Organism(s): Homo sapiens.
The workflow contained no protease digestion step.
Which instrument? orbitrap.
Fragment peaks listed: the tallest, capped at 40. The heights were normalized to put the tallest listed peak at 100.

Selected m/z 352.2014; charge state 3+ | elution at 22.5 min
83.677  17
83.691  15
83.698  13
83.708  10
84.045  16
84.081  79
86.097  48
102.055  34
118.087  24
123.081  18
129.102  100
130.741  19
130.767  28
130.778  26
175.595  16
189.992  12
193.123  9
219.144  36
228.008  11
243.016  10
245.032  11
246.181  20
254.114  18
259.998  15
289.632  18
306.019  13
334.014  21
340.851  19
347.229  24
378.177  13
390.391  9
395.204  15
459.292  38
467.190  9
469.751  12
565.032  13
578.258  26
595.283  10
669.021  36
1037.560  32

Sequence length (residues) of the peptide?
It contains 9 residues.

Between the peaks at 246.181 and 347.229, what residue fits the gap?
It works out to 101.048, which fits threonine (T) (residue mass 101.048).

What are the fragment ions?
118.087 is y(1) +V, 246.181 is y(2) +K, 347.229 is y(3) +T, 395.204 is b(3) +KEH, 595.283 is b(5) +EA, 378.177 is b(3)-NH3, 254.114 is b(4)-NH3²⁺, 578.258 is b(5)-NH3, 289.632 is b(5)-NH3²⁺, 467.190 is EHEA internal, 84.045 is E-H2O immonium, 84.081 is K-NH3 immonium, 86.097 is L/I immonium, 102.055 is E immonium

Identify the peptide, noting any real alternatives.
- KEHEAITKV [firm]

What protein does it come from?
Histone acetyltransferase KAT8 (KAT8, Q9H7Z6), residues 168 to 176.

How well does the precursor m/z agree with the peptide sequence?
The theoretical m/z is 352.2012, which gives an error of +0.5 ppm.

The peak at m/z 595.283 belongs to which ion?
The ion b(5) gives the peak at m/z 595.283; it corresponds to the first 5 residues (KEHEA), charge 1+.